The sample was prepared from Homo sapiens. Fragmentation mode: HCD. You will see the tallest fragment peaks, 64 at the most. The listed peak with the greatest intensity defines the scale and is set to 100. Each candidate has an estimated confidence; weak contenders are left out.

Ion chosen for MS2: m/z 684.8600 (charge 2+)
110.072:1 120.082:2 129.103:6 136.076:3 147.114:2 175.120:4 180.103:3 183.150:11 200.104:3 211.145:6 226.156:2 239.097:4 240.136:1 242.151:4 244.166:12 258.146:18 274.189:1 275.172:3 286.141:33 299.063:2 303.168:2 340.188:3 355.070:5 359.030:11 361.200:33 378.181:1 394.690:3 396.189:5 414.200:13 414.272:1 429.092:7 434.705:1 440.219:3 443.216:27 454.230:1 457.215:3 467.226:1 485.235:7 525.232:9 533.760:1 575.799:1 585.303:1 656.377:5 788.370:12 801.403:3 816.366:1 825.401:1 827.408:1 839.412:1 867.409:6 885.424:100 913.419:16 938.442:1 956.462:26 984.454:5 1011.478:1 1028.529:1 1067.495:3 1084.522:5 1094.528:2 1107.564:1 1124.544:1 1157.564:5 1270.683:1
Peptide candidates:
- (+43.01)-LKQAPPNTDWR: 0.90
Modifications: carbamylation on the N-terminus; Elemental formula: C60H93N19O18; Monoisotopic mass: 1367.6946 Da; Precursor error: +7.9 ppm; Matched intensity: 51%; Organism: Homo sapiens
Annotation: a1 at 129.103 | y1 at 175.120 | int QA at 200.104 | y2 at 361.200 | y6++ at 394.690 | y7-NH3++ at 434.705 | y7++ at 443.216 | int PPNTD at 525.232 | y9-H2O++ at 533.760 | y6 at 788.370 | y7-H2O at 867.409 | y7 at 885.424 | y8 at 956.462 | y9-NH3 at 1067.495 | y9 at 1084.522
Likely co-fragmented peptide: PLENLEEEGLPK [z=2] - y1 at 147.114 | b2 at 211.145 | y2 at 244.166 | b3 at 340.188 | y4 at 414.272 | b4 at 454.230 | y7 at 801.403 | b7 at 825.401 | y9 at 1028.529 | b10 at 1124.544